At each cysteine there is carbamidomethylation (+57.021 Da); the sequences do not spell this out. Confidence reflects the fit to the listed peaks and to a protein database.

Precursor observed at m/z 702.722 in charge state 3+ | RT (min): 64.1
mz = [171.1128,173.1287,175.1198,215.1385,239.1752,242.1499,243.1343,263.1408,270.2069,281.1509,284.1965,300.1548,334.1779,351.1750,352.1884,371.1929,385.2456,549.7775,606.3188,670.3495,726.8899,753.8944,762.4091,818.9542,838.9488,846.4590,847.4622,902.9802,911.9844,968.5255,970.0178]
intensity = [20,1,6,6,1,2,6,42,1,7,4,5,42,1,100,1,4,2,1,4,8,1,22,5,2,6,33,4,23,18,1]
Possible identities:
- AVLEGIALQIHDLAEAMRR | 99%
Modified residues: none
Monoisotopic mass: 2105.1415 Da
Share of listed intensity explained: 47%
Backbone bonds with an ion: 11 of 18
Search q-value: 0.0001
Protein match: Glycerol kinase (glpK, Q1CXI5)
Location: 382-400
Species: Myxococcus xanthus
Measured neutral mass: 2105.144 Da
Annotation: 171.1128 b2; 175.1198 y1; 215.1385 int(LE-CO); 242.1499 int(LQ); 243.1343 int(LE); 284.1965 b3; 300.1548 int(LEG); 371.1929 int(EGIA); 549.7775 y9²⁺; 606.3188 y10²⁺; 670.3495 y11²⁺; 726.8899 y12²⁺; 753.8944 y13-NH3²⁺; 762.4091 y13²⁺; 818.9542 y14²⁺; 838.9488 y15-NH3²⁺; 846.4590 y7; 847.4622 y15²⁺; 902.9802 y16-H2O²⁺; 911.9844 y16²⁺; 968.5255 y17²⁺

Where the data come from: Sample origin: Myxococcus xanthus DK 1622. The sample: strain: DK1622 derivative. Digestion enzyme: trypsin. Mass spectrometer: Q Exactive.